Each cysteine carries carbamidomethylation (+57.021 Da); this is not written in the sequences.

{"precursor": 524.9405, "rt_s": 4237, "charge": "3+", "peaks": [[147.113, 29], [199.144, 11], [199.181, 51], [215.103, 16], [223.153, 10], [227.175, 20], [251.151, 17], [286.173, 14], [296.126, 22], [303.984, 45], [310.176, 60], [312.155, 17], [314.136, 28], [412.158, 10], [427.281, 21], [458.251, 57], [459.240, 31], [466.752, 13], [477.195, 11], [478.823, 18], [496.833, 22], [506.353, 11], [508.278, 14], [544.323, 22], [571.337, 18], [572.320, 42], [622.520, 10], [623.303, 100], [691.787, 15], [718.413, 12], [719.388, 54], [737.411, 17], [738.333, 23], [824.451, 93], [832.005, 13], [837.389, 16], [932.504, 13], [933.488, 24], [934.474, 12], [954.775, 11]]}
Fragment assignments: y1 +K = 147.113, y2 +Y = 310.176, y5 +PTD = 623.303, y5 2+ = 312.155, y6 +D = 738.333, b4-H2O = 458.251, b4-NH3 = 459.240, b5-H2O = 571.337, b5-NH3 = 572.320, b5-H2O 2+ = 286.173, b6-NH3 = 719.388, b8-H2O = 932.504, b8-NH3 = 933.488, b8-H2O 2+ = 466.752, int VD = 215.103, int IH-CO = 223.153, int IH = 251.151, int DPT-H2O = 296.126, int DPT = 314.136, int PTDY = 477.195
Possible peptides:
#1 QPIHIFVDPTDYK - 90%
Mods: none
Chemical formula: C74H109N17O21
Monoisotopic mass: 1571.7984 Da
Mass error: +0.8 ppm
Intensity explained: 57%
Cleavages seen: 4 of 12
Neutral mass: 1571.800 Da

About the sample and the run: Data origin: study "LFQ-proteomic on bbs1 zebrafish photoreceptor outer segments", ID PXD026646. The sample originates from Danio rerio. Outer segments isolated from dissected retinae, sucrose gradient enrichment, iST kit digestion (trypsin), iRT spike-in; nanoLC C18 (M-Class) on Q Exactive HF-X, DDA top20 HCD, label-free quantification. Recorded for this sample: material: photoreceptor outer segments (retina); genotype: bbs1 knockout; time: adult, 5 months; extract: sucrose gradient enriched outer segments. Protease for the digest: trypsin. How were the ions fragmented? By HCD.